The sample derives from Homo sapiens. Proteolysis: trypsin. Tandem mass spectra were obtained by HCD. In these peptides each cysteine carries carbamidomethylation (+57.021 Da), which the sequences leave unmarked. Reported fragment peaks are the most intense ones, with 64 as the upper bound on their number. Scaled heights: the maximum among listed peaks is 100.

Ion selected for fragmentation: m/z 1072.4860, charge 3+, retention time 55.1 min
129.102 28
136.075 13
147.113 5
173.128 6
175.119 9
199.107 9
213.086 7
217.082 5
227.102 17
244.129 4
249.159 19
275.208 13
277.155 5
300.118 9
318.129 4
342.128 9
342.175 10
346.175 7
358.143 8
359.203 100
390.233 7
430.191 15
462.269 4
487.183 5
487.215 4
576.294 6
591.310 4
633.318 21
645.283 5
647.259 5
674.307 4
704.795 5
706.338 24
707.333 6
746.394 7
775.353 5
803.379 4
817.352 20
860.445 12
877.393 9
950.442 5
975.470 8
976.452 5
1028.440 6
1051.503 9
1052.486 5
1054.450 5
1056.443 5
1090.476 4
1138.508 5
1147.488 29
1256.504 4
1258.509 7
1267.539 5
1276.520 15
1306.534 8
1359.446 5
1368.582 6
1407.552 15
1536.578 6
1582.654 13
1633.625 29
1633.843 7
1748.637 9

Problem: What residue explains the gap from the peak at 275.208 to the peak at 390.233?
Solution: The residue mass of aspartate (D) is 115.027, which matches the gap of 115.025.

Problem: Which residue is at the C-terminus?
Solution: Residue: lysine (K).

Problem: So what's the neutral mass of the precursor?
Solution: Neutral mass: 3214.436 Da; formula: (m/z − 1.00728) × 3.

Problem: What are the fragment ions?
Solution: {"y1 +K": 147.113, "y2 +K": 275.208, "y3 +D": 390.233, "y5 +GE": 576.294, "y6 +G": 633.318, "y7 +L": 746.394, "y8 +N": 860.445, "y9 +D": 975.470, "y15^2": 817.352, "b2 +YL": 277.155, "b4 +KG": 462.269, "b5 +E": 591.310, "b6 +D": 706.338, "b7 +P": 803.379, "b9 +FT": 1051.503, "y1-18": 129.102, "y25-18^2": 1368.582, "b19-18^2": 1054.450, "a2": 249.159, "int(TSE-18)": 300.118, "int(TSE)": 318.129, "int(EDP)": 342.128, "int(NLGG)": 342.175, "int(PFT)": 346.175, "int(PEM)": 358.143, "int(KGED)": 430.191, "int(PEME)": 487.183, "Y immonium": 136.075}

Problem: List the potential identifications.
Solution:
  YLKGEDPFTSETVDPEMEGDDNLGGEDKK	0.99

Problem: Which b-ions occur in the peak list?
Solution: b2, b4, b5, b6, b7 and b9.

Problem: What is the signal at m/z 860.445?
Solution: The ion observed at m/z 860.445 is y8. It represents the last 8 residues (NLGGEDKK), charge 1+.